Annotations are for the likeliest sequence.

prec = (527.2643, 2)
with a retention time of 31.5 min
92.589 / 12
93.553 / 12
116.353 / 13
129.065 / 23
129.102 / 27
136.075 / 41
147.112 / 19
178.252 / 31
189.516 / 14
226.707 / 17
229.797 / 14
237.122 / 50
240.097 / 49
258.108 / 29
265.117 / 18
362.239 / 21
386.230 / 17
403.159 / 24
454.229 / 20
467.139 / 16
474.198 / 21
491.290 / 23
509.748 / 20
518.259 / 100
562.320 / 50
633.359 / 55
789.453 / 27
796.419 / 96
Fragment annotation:
| m/z | ion |
|---|---|
| 129.102 | y1-H2O |
| 136.075 | imm(Y) |
| 147.112 | y1 |
| 240.097 | b2-H2O |
| 258.108 | b2 |
| 362.239 | y3 |
| 403.159 | b3-H2O |
| 454.229 | y8-NH3^2 |
| 474.198 | b4-H2O |
| 491.290 | y4 |
| 518.259 | parent-H2O^2 |
| 562.320 | y5 |
| 633.359 | y6 |
| 796.419 | y7 |
Suggested sequence: EQYAAESKK
Match probability: 99%
Mods: none
Calculated monoisotopic mass: 1052.5138 Da
Error: +0.2 ppm
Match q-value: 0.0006
Measured neutral mass: 1052.514 Da
Order not shown by the fragments: E1-Q2, S7-K8

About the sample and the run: Sample details: organism: Saccharomyces cerevisiae. Cleavage enzyme: trypsin. MS/MS fragmentation: HCD.